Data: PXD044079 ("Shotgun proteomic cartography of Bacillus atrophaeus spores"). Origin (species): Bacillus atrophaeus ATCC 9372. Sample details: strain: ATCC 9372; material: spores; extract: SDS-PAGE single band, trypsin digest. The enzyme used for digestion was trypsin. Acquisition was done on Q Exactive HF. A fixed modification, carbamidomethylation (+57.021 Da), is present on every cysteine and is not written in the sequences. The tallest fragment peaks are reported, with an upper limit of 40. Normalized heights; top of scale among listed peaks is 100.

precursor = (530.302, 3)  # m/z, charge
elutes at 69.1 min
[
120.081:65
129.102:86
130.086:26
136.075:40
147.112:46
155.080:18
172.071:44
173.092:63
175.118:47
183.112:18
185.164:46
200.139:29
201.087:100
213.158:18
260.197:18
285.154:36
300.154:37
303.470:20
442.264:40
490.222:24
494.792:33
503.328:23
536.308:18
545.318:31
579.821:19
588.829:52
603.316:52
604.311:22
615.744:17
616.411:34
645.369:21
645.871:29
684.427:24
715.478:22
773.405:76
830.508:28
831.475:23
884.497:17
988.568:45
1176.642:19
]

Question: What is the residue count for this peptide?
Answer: Length: 15 residues.

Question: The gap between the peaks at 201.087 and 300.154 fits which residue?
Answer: The interval measures 99.067 and matches valine (V), residue mass 99.068.

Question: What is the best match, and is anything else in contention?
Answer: AEVLSTGTDVLTVKR (confidence 99%)

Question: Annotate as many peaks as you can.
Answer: 173.092 a2 | 175.118 y1 | 185.164 VL-CO internal | 201.087 b2 | 213.158 VL internal | 300.154 b3 | 494.792 y9²⁺ | 503.328 y4 | 536.308 y10-H2O²⁺ | 545.318 y10²⁺ | 579.821 y11-H2O²⁺ | 588.829 y11²⁺ | 616.411 y5 | 645.369 y12²⁺ | 645.871 y12²⁺ isotope | 715.478 y6 | 830.508 y7 | 988.568 y9 | 1176.642 y11

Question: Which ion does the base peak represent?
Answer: mz=201.087; ion=b2; description=the first 2 residues (AE), charge 1+

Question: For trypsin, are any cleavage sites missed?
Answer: Yes; the enzyme missed 1, after K14.

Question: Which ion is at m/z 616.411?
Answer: m/z 616.411 is labelled y5, which refers to the last 5 residues (LTVKR), charge 1+.